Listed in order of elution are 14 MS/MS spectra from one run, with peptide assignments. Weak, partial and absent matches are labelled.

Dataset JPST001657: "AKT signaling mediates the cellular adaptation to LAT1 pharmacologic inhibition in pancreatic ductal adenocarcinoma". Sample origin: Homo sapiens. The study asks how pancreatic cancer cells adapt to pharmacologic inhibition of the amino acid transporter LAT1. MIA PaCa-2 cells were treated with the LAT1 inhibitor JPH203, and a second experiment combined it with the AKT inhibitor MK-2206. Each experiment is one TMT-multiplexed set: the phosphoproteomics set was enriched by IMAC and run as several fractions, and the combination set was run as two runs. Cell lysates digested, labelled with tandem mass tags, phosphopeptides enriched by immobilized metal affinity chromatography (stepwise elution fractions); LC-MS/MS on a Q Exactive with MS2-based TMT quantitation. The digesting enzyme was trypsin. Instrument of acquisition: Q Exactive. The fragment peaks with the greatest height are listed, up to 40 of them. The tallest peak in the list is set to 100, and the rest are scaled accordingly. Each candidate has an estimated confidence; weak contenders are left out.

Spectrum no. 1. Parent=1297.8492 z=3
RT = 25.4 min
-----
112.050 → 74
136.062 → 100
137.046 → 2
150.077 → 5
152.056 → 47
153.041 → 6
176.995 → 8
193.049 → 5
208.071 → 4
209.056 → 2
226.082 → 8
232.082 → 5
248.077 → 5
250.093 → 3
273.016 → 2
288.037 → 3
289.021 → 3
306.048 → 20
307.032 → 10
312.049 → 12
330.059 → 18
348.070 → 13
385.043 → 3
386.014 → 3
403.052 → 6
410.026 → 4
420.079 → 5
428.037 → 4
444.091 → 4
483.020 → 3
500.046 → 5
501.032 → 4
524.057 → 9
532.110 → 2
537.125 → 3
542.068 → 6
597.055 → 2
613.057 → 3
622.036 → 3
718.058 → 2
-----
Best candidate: no reliable match

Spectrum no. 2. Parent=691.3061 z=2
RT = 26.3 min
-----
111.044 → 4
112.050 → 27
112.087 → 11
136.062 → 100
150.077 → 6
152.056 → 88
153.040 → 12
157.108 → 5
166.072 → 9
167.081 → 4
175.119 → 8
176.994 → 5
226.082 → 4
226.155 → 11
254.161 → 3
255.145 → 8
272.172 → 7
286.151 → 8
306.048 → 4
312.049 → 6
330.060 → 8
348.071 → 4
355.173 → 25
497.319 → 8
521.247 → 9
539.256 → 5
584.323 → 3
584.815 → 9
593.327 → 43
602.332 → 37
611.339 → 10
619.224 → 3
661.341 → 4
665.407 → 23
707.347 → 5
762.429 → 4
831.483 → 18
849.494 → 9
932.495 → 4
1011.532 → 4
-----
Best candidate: none found

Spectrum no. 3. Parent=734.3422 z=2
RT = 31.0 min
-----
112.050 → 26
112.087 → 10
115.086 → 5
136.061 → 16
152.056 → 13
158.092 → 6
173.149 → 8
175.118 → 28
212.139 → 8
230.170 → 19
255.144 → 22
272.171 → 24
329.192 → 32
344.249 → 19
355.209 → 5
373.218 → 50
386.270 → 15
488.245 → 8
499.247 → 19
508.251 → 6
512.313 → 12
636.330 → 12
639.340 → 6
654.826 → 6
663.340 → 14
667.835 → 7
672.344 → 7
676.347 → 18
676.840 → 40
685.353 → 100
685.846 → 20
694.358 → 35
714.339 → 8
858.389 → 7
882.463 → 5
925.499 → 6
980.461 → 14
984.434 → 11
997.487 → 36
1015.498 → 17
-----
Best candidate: [+229.1629]-RGS[+79.9663]GSPEDTPR (strong, 90%); [+229.1629]-RGSGS[+79.9663]PEDTPR (very weak, 5%)
The doubt is over which residue is modified.
Modifications: a TMT 6/10/11-plex tag on the N-terminus and phosphorylation on S3; Theoretical neutral mass: 1466.6718 Da; Source protein: Dedicator of cytokinesis protein 6 (DOCK6, Q96HP0)
Peaks accounted for (top candidate): 112.087 is immonium R-NH3, 158.092 is y1-NH3+, 175.118 is y1+, 230.170 is cleaved tag, 255.144 is y2-NH3+, 272.171 is y2+, 355.209 is y3-H2O+, 373.218 is y3+, 386.270 is b1+, 488.245 is y4+, 499.247 is b8-H3PO4++, 512.313 is b3-H3PO4+, 685.353 is precursor-H3PO4++, 714.339 is y6+, 858.389 is y8+, 882.463 is b7-H3PO4+, 984.434 is y10-H3PO4+, 997.487 is b8-H3PO4+

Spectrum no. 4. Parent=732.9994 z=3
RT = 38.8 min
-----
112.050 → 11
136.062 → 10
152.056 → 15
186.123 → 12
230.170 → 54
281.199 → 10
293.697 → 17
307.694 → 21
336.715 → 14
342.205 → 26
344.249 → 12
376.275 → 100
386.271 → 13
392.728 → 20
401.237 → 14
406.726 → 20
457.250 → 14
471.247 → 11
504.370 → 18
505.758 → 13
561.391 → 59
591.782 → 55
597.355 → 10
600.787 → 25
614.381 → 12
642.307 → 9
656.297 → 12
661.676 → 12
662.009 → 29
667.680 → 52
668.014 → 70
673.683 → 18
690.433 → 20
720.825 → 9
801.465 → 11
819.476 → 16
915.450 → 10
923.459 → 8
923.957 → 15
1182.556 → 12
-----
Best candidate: unidentified

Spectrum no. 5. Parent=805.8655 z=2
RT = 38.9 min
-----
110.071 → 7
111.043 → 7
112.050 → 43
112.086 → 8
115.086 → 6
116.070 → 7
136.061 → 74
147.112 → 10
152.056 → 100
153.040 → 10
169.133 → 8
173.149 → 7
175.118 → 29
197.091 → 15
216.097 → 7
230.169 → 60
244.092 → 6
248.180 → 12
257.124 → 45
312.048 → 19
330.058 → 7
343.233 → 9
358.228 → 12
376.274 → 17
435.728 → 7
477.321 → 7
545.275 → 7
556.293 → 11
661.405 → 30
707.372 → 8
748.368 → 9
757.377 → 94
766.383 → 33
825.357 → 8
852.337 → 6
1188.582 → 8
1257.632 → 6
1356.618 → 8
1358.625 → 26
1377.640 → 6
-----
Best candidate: no peptide assigned

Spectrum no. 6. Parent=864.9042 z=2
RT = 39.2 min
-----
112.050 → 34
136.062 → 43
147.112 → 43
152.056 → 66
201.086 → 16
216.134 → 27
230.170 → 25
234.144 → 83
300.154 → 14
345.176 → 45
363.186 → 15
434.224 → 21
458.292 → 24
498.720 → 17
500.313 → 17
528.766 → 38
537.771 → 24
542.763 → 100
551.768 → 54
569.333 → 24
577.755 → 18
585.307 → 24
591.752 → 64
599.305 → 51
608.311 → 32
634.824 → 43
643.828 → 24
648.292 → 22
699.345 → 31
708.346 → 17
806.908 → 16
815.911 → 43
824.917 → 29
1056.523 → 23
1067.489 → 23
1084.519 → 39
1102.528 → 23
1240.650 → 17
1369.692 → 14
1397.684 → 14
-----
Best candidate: no reliable match

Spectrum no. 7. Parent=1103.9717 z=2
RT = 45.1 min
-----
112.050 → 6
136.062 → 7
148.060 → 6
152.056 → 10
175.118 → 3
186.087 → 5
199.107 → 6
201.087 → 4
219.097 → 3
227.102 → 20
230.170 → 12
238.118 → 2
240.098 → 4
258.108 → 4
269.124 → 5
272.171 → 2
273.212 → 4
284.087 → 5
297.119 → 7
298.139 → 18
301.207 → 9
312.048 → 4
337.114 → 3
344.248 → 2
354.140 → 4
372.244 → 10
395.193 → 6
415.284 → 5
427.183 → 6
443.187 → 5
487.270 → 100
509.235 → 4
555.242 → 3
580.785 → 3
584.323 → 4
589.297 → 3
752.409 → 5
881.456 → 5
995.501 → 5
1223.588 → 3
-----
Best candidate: [+229.1629]-AADPPAENSS[+79.9663]APEAEQGGAE (weak, 55%); [+229.1629]-AADPPAENS[+79.9663]SAPEAEQGGAE (very weak, 35%)
The doubt is over which residue is modified.
Source protein: Y-box-binding protein 1 (YBX1, P67809)
Peaks accounted for (top candidate): 148.060 is y1+, 186.087 is int. QG, 199.107 is int. PE-CO, 201.087 is y2-H2O+, 219.097 is y2+, 227.102 is int. PE, 230.170 is cleaved tag, 258.108 is y3-H2O+, 273.212 is a1+, 298.139 is int. PAE, 301.207 is b1+, 344.248 is a2+, 372.244 is b2+, 395.193 is int. PPAE, 427.183 is int. PEAE, 443.187 is y5-H2O+, 487.270 is b3+, 509.235 is int. PPAEN, 555.242 is int. PEAEQ, 584.323 is b4+, 752.409 is b6+, 881.456 is b7+, 995.501 is b8+

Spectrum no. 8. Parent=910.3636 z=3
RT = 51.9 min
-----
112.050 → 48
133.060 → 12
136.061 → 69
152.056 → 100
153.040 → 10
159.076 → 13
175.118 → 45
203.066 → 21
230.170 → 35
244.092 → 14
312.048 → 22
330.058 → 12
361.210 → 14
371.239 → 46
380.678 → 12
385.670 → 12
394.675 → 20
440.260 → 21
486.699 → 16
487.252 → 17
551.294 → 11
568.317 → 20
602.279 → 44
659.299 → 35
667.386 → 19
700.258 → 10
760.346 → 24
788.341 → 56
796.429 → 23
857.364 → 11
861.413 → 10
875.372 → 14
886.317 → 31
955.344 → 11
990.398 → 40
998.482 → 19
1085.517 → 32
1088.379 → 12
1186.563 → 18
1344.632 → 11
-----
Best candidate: [+229.1629]-MGS[+79.9663]DGESDQASATSSDEVQS[+79.9663]PVR (very strong, 99%)
Modifications: a TMT 6/10/11-plex tag on the N-terminus, phosphorylation on S3 and phosphorylation on S20; Theoretical neutral mass: 2728.0775 Da; Source protein: Cyclin-dependent kinase 16 (CDK16, Q00536)
Peaks accounted for: 159.076 is int. AS, 175.118 is y1+, 203.066 is int. SD, 230.170 is cleaved tag, 244.092 is int. DQ, 361.210 is b1+, 371.239 is y3+, 440.260 is y4-H3PO4+, 487.252 is b3-H3PO4+, 568.317 is y5-H3PO4+, 602.279 is b4-H3PO4+, 659.299 is b5-H3PO4+, 667.386 is y6-H3PO4+, 700.258 is b4+, 788.341 is b6-H3PO4+, 796.429 is y7-H3PO4+, 875.372 is b7-H3PO4+, 886.317 is b6+, 955.344 is b7-H2O+, 990.398 is b8-H3PO4+, 998.482 is y9-H3PO4+, 1085.517 is y10-H3PO4+, 1088.379 is b8+, 1186.563 is y11-H3PO4+, 1344.632 is y13-H3PO4+

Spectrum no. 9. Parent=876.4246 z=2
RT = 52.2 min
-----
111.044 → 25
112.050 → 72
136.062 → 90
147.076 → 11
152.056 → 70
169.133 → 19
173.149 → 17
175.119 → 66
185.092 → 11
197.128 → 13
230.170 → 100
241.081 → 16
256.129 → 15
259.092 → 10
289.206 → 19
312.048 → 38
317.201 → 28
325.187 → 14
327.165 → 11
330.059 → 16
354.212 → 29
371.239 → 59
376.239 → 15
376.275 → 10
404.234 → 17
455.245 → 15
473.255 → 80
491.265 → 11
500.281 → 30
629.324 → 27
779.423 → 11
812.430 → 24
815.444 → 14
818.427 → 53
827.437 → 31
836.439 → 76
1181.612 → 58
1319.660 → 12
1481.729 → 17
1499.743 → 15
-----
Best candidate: [+229.1629]-SSS[+79.9663]PVQVEEEPVR (very strong, 99%)
Modifications: a TMT 6/10/11-plex tag on the N-terminus and phosphorylation on S3; Theoretical neutral mass: 1750.8342 Da; Source protein: Phosphatase and actin regulator 4 (PHACTR4, Q8IZ21)
Peaks accounted for: 175.119 is y1+, 230.170 is cleaved tag, 289.206 is a1+, 317.201 is b1+, 325.187 is int. PVQ, 354.212 is y3-NH3+, 371.239 is y3+, 376.239 is a2+, 404.234 is b2+, 473.255 is b3-H3PO4+, 500.281 is y4+, 629.324 is y5+, 827.437 is precursor-H3PO4++, 1181.612 is y10+

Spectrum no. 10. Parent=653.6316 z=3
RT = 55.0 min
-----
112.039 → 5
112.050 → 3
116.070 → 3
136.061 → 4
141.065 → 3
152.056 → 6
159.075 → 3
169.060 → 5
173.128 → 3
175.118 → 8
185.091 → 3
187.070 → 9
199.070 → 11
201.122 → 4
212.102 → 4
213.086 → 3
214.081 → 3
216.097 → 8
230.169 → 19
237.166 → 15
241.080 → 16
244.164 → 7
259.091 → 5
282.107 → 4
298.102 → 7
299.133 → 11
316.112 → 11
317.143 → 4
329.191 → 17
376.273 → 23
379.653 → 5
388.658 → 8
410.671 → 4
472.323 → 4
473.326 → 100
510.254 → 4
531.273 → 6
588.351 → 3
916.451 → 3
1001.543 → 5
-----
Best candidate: [+42.0106]-SEGESQTVLSSGS[+79.9663]DPK[+229.1629] (very weak, 35%); [+42.0106]-SEGESQTVLS[+79.9663]SGSDPK[+229.1629] (very weak, 25%); [+42.0106]-SEGESQTVLSS[+79.9663]GSDPK[+229.1629] (very weak, 25%)
The doubt is over which residue is modified.
Source protein: Nuclear receptor-binding protein (NRBP1, Q9UHY1)
Peaks accounted for (top candidate): 159.075 is int. EG-CO, 169.060 is int. EG-H2O, 173.128 is int. TV-CO, 185.091 is int. DP-CO, 187.070 is int. EG, 201.122 is int. TV, 213.086 is int. DP, 216.097 is int. SQ, 230.169 is cleaved tag, 237.166 is y2++, 241.080 is b2-H2O+, 259.091 is b2+, 298.102 is b3-H2O+, 299.133 is int. SQT-H2O, 316.112 is b3+, 317.143 is int. SQT, 329.191 is y4-H3PO4++, 376.273 is y1+, 473.326 is y2+, 588.351 is y3+, 1001.543 is y8-H3PO4+

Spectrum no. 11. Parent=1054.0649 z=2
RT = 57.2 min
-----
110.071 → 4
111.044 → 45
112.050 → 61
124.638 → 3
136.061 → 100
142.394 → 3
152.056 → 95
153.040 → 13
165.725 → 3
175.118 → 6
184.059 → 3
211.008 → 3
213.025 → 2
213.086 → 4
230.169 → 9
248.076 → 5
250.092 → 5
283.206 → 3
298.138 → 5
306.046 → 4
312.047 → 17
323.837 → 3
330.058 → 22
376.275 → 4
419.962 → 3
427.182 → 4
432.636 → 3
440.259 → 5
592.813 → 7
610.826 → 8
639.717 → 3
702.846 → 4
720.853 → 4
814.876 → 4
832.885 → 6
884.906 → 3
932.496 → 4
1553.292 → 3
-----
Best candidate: no reliable match

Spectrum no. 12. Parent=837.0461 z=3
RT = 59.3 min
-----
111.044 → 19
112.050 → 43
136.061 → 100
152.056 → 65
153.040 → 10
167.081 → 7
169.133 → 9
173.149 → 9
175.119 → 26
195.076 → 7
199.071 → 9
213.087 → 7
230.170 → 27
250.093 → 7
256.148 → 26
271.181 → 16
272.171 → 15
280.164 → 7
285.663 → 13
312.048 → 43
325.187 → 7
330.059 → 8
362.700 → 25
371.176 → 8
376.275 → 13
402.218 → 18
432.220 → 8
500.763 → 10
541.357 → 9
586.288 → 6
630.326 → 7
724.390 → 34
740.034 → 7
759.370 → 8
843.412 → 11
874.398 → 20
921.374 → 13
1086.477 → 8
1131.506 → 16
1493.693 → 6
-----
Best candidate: [+229.1629]-GDVEEDET[+79.9663]IPDSEQDIRPR (strong, 85%); [+229.1629]-GDVEEDETIPDS[+79.9663]EQDIRPR (very weak, 10%)
The doubt is over which residue is modified.
Modifications: a TMT 6/10/11-plex tag on the N-terminus and phosphorylation on T8; Theoretical neutral mass: 2508.1220 Da; Source protein: Transportin-1 (TNPO1, Q92973)
Peaks accounted for (top candidate): 175.119 is y1+, 230.170 is cleaved tag, 271.181 is y4++, 272.171 is y2+, 402.218 is b2+, 500.763 is y8++, 541.357 is y4+, 630.326 is b4+, 759.370 is b5+, 874.398 is b6+, 1086.477 is b8-H3PO4+

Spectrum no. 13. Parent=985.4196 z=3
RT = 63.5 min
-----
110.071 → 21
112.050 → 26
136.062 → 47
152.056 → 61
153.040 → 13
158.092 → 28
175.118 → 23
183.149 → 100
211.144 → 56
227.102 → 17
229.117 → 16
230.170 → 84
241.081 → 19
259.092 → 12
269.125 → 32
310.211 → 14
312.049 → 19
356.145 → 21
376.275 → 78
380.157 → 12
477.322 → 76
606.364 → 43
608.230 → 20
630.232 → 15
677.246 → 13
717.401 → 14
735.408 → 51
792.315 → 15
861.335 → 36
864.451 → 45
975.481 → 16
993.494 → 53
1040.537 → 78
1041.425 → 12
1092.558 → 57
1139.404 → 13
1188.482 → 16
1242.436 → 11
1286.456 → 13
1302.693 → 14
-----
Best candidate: [+42.0106]-AAPEEHDS[+79.9663]PTEAS[+79.9663]QPIVEEEETK[+229.1629] (strong, 95%)
Modifications: acetylation on the N-terminus, phosphorylation on S8, phosphorylation on S13 and a TMT 6/10/11-plex tag on K23; Theoretical neutral mass: 2953.2358 Da; Source protein: Probable ATP-dependent RNA helicase DDX47 (DDX47, Q9H0S4)
Peaks accounted for: 110.071 is immonium H, 183.149 is int. PI-CO, 211.144 is int. PI, 227.102 is int. PE, 229.117 is int. VE, 230.170 is cleaved tag, 241.081 is int. EE-H2O, 259.092 is int. EE, 310.211 is int. PIV, 356.145 is int. PEE, 376.275 is y1+, 477.322 is y2+, 606.364 is y3+, 608.230 is int. PEEHD, 717.401 is y4-H2O+, 735.408 is y4+, 792.315 is b7+, 861.335 is b8-H3PO4+, 864.451 is y5+, 975.481 is y6-H2O+, 993.494 is y6+, 1092.558 is y7+, 1139.404 is b10-H2O+, 1188.482 is b11-H3PO4+, 1286.456 is b11+, 1302.693 is y9+

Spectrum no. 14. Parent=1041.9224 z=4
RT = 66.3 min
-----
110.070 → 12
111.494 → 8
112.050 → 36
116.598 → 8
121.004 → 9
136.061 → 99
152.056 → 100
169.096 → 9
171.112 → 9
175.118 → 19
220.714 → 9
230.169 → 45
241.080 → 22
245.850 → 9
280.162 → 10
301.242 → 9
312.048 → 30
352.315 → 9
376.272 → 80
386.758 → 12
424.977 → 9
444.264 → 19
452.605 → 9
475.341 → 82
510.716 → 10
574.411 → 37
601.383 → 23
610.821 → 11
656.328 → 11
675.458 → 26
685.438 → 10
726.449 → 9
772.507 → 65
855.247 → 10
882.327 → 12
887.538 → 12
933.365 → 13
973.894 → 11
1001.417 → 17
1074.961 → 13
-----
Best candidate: [+229.1629]-VDEEDS[+79.9663]DEESHHDEM[+15.9949]S[+79.9663]EQEEELEDDPTVVK[+229.1629] (weak, 45%); [+229.1629]-VDEEDS[+79.9663]DEES[+79.9663]HHDEM[+15.9949]SEQEEELEDDPTVVK[+229.1629] (weak, 40%)
The doubt is over which residue is modified.
Source protein: Mitochondrial transcription rescue factor 1 (MTRES1, Q9P0P8)
Peaks accounted for (top candidate): 110.070 is immonium H, 230.169 is cleaved tag, 301.242 is a1+, 376.272 is y1+, 386.758 is y5++, 444.264 is b2+, 475.341 is y2+, 574.411 is y3+, 675.458 is y4+, 772.507 is y5+, 887.538 is y6+, 1001.417 is b7-H3PO4+